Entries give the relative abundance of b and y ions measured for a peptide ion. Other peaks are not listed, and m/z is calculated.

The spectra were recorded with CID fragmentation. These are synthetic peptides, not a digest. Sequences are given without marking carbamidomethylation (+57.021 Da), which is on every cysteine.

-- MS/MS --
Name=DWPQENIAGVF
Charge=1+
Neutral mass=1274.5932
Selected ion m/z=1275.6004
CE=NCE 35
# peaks
620.340 = 1 = y6
770.310 = 2 = b6
883.394 = 15 = b7
954.432 = 11 = b8
974.494 = 38 = y9
1011.453 = 7 = b9
1110.521 = 100 = b10
1160.573 = 2 = y10

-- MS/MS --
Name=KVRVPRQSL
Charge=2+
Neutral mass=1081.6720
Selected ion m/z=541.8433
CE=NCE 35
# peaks
368.751 = 47 = b6 2+
384.272 = 29 = b3
428.262 = 29 = y7 2+
432.780 = 35 = b7 2+
476.296 = 100 = b8 2+
477.796 = 47 = y8 2+
483.340 = 24 = b4
503.294 = 6 = y4
600.346 = 41 = y5
699.415 = 59 = y6
736.494 = 12 = b6

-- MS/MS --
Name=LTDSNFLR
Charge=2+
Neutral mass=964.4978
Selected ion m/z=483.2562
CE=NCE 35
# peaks
175.119 = 5 = y1
215.139 = 25 = b2
288.203 = 7 = y2
330.166 = 4 = b3
376.190 = 2 = y6 2+
417.198 = 4 = b4
426.714 = 5 = y7 2+
435.271 = 7 = y3
531.241 = 2 = b5
549.314 = 6 = y4
636.346 = 12 = y5
678.309 = 2 = b6
751.373 = 100 = y6
791.393 = 5 = b7
852.421 = 13 = y7

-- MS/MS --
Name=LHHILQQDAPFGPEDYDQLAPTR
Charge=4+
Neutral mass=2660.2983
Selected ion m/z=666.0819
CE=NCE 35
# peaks
279.174 = 1 = y5 2+
343.203 = 1 = y6 2+
373.219 = 30 = y3
444.257 = 42 = y4
493.264 = 1 = b8 2+
528.783 = 19 = b9 2+
557.341 = 12 = y5
566.946 = 3 = b15 3+
577.309 = 1 = b10 2+
621.300 = 2 = b16 3+
650.844 = 3 = b11 2+
652.810 = 2 = y11 2+
679.354 = 5 = b12 2+
685.399 = 4 = y6
702.329 = 11 = b18 3+
740.024 = 100 = b19 3+
754.854 = 3 = y13 2+
763.703 = 94 = b20 3+
792.402 = 4 = b14 2+
800.426 = 4 = y7
803.381 = 3 = y14 2+
804.392 = 3 = y21 3+
829.736 = 2 = b22 3+
849.915 = 15 = b15 2+
931.447 = 8 = b16 2+
988.961 = 7 = b17 2+
1052.990 = 35 = b18 2+
1056.558 = 2 = b9
1109.532 = 4 = b19 2+
1145.050 = 8 = b20 2+

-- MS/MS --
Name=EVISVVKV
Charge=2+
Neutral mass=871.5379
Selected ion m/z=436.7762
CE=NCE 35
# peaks
222.663 = 4 = y4 2+
229.118 = 17 = b2
246.181 = 100 = y2
266.179 = 3 = y5 2+
322.721 = 38 = y6 2+
342.202 = 10 = b3
345.250 = 91 = y3
372.255 = 3 = y7 2+
378.237 = 67 = b7 2+
429.234 = 3 = b4
444.318 = 29 = y4
528.303 = 5 = b5
531.350 = 77 = y5
627.371 = 14 = b6
644.434 = 37 = y6
755.466 = 42 = b7

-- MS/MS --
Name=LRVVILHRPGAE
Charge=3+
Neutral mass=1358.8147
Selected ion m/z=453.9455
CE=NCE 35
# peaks
148.060 = 7 = y1
185.134 = 2 = b3 2+
219.098 = 7 = y2
234.668 = 3 = b4 2+
270.192 = 4 = b2
276.119 = 2 = y3
291.210 = 3 = b5 2+
333.670 = 87 = y6 2+
347.752 = 4 = b6 2+
369.261 = 7 = b3
373.172 = 45 = y4
390.212 = 30 = y7 2+
416.282 = 24 = b7 2+
468.329 = 32 = b4
494.332 = 61 = b8 2+
496.288 = 5 = y9 2+
529.273 = 48 = y5
542.859 = 5 = b9 2+
545.822 = 6 = y10 2+
571.369 = 15 = b10 2+
581.413 = 95 = b5
606.888 = 44 = b11 2+
623.873 = 7 = y11 2+
666.332 = 100 = y6
694.497 = 54 = b6
779.416 = 18 = y7
831.556 = 2 = b7
892.500 = 1 = y8

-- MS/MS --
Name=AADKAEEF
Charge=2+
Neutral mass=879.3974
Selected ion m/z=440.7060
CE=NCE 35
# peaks
143.081 = 13 = b2
166.086 = 47 = y1
258.108 = 3 = b3
293.645 = 1 = b6 2+
295.129 = 8 = y2
358.167 = 13 = b7 2+
386.203 = 4 = b4
405.187 = 2 = y7 2+
424.171 = 3 = y3
457.241 = 4 = b5
495.209 = 3 = y4
586.283 = 28 = b6
623.304 = 5 = y5
715.326 = 100 = b7
738.330 = 61 = y6
809.368 = 4 = y7

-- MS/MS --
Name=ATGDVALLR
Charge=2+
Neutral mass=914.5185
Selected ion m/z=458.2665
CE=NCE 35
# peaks
173.092 = 27 = b2
175.119 = 20 = y1
288.203 = 25 = y2
345.140 = 19 = b4
372.224 = 4 = y7 2+
401.287 = 33 = y3
422.748 = 21 = y8 2+
444.209 = 45 = b5
472.324 = 75 = y4
515.246 = 22 = b6
571.393 = 25 = y5
628.330 = 13 = b7
686.420 = 7 = y6
741.414 = 14 = b8
743.441 = 100 = y7
844.489 = 2 = y8

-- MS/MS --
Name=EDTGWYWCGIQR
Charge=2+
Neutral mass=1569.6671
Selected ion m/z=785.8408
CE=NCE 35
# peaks
303.178 = 10 = y2
346.124 = 1 = b3
416.262 = 3 = y3
473.283 = 28 = y4
584.771 = 4 = y8 2+
589.225 = 18 = b5
613.282 = 3 = y9 2+
633.314 = 47 = y5
663.806 = 18 = y10 2+
721.320 = 2 = y11 2+
752.289 = 21 = b6
819.393 = 81 = y6
938.368 = 11 = b7
982.456 = 100 = y7
1098.399 = 9 = b8
1155.420 = 1 = b9
1168.536 = 9 = y8
1225.557 = 7 = y9
1268.504 = 7 = b10
1326.605 = 1 = y10
1396.563 = 5 = b11

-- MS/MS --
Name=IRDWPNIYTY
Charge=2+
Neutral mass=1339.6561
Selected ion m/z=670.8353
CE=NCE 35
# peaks
283.129 = 30 = y2
385.219 = 3 = b3
446.192 = 27 = y3
448.243 = 5 = b7 2+
529.775 = 15 = b8 2+
559.276 = 2 = y4
571.299 = 65 = b4
580.298 = 100 = b9 2+
770.372 = 18 = y6
782.394 = 7 = b6
895.478 = 75 = b7
956.451 = 2 = y7
1058.542 = 54 = b8
1071.478 = 1 = y8
1159.589 = 14 = b9

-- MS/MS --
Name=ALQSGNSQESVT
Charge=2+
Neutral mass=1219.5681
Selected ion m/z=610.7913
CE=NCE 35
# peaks
313.187 = 30 = b3
400.219 = 10 = b4
435.209 = 20 = y4
457.241 = 10 = b5
563.267 = 20 = y5
571.283 = 100 = b6
650.299 = 70 = y6
658.315 = 10 = b7
786.374 = 30 = b8
821.364 = 20 = y8
908.396 = 60 = y9
915.417 = 50 = b9
1002.449 = 60 = b10
1101.517 = 60 = b11

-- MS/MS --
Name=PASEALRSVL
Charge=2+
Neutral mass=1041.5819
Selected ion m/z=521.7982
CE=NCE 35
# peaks
169.097 = 10 = b2
231.170 = 2 = y2
256.129 = 5 = b3
318.202 = 1 = y3
363.201 = 20 = b7 2+
385.172 = 10 = b4
394.237 = 1 = y7 2+
406.717 = 26 = b8 2+
437.753 = 2 = y8 2+
456.209 = 100 = b5
474.303 = 15 = y4
569.293 = 6 = b6
587.388 = 18 = y5
658.425 = 24 = y6
725.394 = 12 = b7
787.467 = 9 = y7
812.426 = 11 = b8
874.499 = 53 = y8
911.495 = 10 = b9
945.536 = 9 = y9

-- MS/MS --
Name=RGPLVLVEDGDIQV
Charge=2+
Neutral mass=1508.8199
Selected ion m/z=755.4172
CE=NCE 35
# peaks
246.145 = 13 = y2
359.229 = 4 = y3
424.267 = 5 = b4
523.335 = 36 = b5
531.277 = 3 = y5
576.306 = 45 = b11 2+
632.848 = 35 = b12 2+
636.419 = 25 = b6
646.304 = 8 = y6
696.878 = 88 = b13 2+
735.488 = 57 = b7
775.347 = 20 = y7
864.530 = 26 = b8
874.415 = 12 = y8
979.557 = 15 = b9
987.499 = 18 = y9
1036.579 = 4 = b10
1086.568 = 3 = y10
1151.605 = 49 = b11
1264.690 = 100 = b12